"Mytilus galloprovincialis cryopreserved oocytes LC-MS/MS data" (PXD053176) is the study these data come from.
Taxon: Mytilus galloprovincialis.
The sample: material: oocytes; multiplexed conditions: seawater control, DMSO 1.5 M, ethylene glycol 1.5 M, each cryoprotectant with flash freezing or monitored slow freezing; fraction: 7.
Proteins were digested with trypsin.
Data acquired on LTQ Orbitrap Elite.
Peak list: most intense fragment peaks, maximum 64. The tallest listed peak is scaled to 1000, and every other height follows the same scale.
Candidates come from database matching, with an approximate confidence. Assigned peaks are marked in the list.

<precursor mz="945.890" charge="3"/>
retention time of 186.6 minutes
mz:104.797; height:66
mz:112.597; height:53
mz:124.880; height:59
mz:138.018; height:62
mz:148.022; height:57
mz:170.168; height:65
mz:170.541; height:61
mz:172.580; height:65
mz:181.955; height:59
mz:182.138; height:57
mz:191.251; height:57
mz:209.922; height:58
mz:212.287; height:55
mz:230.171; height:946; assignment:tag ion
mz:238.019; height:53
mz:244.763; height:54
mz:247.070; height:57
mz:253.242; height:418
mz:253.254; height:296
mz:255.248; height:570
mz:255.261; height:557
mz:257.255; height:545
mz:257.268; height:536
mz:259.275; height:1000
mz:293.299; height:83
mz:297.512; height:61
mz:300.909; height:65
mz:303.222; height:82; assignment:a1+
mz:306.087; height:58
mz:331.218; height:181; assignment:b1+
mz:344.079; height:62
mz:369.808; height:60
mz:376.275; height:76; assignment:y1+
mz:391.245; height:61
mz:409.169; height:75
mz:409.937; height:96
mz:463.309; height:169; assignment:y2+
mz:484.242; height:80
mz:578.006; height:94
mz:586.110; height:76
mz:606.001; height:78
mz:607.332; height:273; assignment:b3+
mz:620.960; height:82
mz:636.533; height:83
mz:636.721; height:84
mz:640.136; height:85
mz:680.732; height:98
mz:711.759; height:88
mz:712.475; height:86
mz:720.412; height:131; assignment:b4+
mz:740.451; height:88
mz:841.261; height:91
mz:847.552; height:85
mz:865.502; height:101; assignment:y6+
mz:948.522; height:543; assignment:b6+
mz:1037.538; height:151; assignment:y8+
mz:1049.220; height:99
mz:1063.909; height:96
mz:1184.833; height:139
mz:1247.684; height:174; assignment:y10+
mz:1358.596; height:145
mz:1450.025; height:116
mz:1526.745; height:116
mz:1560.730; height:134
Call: [TMT6plex]-TFELIDILGK[TMT6plex]PIGDTVAMSK[TMT6plex] - 90%
Modified residues: a TMT 6/10/11-plex tag on the N-terminus, a TMT 6/10/11-plex tag on K10 and a TMT 6/10/11-plex tag on K20 | Formula: C121[13C]12H222N25[15N]3O36S | Theoretical neutral mass: 2834.6436 Da | Explained intensity: 27% | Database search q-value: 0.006 | Organism: Mytilus galloprovincialis | Order not fixed by the main ion series: F2-E3, I5-D6, I7-K10, P11-I12, G13-D14, T15-M18